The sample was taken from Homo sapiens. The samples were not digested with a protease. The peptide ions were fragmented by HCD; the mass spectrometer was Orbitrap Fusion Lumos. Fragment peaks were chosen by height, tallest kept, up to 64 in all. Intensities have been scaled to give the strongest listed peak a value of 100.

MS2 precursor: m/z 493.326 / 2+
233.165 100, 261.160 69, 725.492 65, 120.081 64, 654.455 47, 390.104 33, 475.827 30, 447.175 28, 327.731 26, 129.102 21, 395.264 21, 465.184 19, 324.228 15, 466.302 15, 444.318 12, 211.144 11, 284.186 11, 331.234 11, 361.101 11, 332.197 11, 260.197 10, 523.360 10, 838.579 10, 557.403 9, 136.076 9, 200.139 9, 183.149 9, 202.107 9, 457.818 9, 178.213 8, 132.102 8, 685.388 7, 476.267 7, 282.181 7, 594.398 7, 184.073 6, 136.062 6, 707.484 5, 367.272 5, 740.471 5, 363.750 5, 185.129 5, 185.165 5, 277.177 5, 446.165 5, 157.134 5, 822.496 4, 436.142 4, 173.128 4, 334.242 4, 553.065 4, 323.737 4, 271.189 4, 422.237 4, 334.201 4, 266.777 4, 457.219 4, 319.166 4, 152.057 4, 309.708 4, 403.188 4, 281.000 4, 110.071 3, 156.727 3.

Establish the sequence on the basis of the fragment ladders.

Neutral mass 984.637 Da (precursor m/z 493.326, 2+).

The y series is read from the C-terminus and starts from water plus a proton (19.018):
y1 132.102: +113.084 = L/I
y2 260.197: +128.095 = K
y3 331.234: +71.037 = A
y4 444.318: +113.084 = L/I
y5 557.403: +113.085 = L/I
y6 654.455: +97.052 = P
y7 725.492: +71.037 = A
y8 838.579: +113.087 = L/I
The whole peptide (MH+) lies 147.07 above the last y ion, matching F

b series, read from the N-terminus, starting from a proton (1.007):
b2 261.160: +260.153 = possibly F + L/I (order not shown)
b3 332.197: +71.037 = A

The assignment is FLAPLLAKL, and calculation gives its mass as 984.637 Da. Caveat: nothing in these steps tells L from I.

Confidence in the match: confident
Annotated peaks: y1 = 132.102, y2 = 260.197, y3 = 331.234, y4 = 444.318, y5 = 557.403, y6 = 654.455, y6²⁺ = 327.731, y7 = 725.492, y8 = 838.579, b2 = 261.160, b3 = 332.197, a2 = 233.165, LA-CO internal = 157.134, PL-CO internal = 183.149, LA internal = 185.129, AK internal = 200.139, PL internal = 211.144, LAP internal = 282.181, PLL internal = 324.228, LAPL internal = 395.264, PLLAK internal = 523.360, Imm-F = 120.081